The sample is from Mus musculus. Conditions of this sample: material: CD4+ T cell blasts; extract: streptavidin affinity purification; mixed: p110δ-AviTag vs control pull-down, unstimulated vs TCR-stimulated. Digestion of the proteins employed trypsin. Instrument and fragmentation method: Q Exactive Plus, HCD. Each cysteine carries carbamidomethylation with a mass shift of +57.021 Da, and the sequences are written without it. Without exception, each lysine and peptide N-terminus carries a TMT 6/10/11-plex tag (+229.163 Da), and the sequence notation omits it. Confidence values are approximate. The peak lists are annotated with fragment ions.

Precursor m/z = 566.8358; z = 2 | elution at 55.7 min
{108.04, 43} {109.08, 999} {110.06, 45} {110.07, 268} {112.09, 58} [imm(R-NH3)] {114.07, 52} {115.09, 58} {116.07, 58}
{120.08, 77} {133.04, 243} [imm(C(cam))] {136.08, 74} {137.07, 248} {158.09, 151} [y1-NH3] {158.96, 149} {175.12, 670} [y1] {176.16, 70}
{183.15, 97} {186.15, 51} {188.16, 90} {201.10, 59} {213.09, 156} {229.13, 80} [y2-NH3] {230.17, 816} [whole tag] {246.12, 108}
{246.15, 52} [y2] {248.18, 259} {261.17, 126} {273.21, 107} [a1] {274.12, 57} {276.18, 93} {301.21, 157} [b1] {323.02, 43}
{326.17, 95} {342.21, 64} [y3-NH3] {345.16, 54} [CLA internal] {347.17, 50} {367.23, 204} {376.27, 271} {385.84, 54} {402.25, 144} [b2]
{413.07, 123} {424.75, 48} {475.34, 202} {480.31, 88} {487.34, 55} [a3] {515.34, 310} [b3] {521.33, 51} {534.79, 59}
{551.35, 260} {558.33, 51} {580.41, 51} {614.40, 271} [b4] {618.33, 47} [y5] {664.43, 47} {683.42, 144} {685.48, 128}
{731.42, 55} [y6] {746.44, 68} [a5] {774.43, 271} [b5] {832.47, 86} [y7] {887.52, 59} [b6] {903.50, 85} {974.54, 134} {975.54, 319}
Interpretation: ATLVCLAR 99%
Modified residues: only the fixed ones
Calculated mass: 1131.6637 Da
Explained intensity: 40%
Bonds covered: 7 of 7
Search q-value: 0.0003
Neutral mass: 1131.657 Da
Stretches of unproven order: none